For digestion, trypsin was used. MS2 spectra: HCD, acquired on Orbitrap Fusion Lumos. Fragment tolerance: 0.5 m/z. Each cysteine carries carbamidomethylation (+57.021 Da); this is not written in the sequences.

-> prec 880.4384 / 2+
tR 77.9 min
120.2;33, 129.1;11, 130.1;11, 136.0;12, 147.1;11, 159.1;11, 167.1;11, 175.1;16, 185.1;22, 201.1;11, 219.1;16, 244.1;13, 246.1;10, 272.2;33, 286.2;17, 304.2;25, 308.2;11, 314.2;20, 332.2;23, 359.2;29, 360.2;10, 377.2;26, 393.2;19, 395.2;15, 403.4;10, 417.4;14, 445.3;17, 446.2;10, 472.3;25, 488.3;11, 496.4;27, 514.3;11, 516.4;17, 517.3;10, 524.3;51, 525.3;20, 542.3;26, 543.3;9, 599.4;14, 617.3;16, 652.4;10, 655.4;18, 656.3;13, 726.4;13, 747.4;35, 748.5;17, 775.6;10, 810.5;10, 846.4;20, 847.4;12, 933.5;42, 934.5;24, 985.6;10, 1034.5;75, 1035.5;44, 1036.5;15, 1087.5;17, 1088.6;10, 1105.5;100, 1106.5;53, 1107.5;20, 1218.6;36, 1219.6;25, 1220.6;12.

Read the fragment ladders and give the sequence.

Precursor m/z 880.4384 at 2+ works out to 1758.862 Da neutral mass.

y ions, from the C-terminus, starting at water plus a proton (19.018):
y1 175.1: +156.1 = R
y2 272.2: +97.1 = P
y3 359.2: +87.0 = S
y4 472.3: +113.1 = L/I
y6 747.4: +275.1 = a gap (could be C(+57.02) + D, or F + K/Q, or K/Q + M(+15.99), in either order)
y7 846.4: +99.0 = V
y8 933.5: +87.1 = S
y9 1034.5: +101.0 = T
y10 1105.5: +71.0 = A
y11 1218.6: +113.1 = L/I
What remains between the final y ion and the whole peptide (MH+)? 541.3 = an open gap

The b series goes from the N-terminus, and its starting value is a proton (1.007):
b? 308.2: +307.2 = a gap (could be C(+57.02) + F, or C(+57.02) + M(+15.99), in either order)
b? 395.2: +87.0 = S
b? 542.3: +147.1 = F
b? 655.4: +113.1 = L/I
b? 726.4: +71.0 = A

The steps fix [307.2 Da]SFLATSV[275.1 Da]LSPR, where a mass stands for residues that they leave open. L = Leu or Ile.

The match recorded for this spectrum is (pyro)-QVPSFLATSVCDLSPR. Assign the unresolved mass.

Gap 307.2 -> (pyro)-QVP (307.153)
Gap 275.1 -> C(cam)D (275.058)
Whole peptide: calculated 1758.861 Da, measured 1758.862.

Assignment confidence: 99%
Marked peaks: 120.2 = immonium F, 175.1 = y1, 272.2 = y2, 308.2 = b3, 359.2 = y3, 360.2 = y3 iso1, 377.2 = b4-H2O, 395.2 = b4, 472.3 = y4, 514.3 = a5, 524.3 = b5-H2O, 542.3 = b5, 543.3 = b5 iso1, 655.4 = b6, 726.4 = b7, 747.4 = y6, 748.5 = y6 iso1, 775.6 = y14++, 846.4 = y7, 847.4 = y7 iso1, 933.5 = y8, 934.5 = y8 iso1, 985.6 = a10, 1034.5 = y9, 1035.5 = y9 iso1, 1087.5 = y10-H2O, 1105.5 = y10, 1106.5 = y10 iso1, 1218.6 = y11, 1219.6 = y11 iso1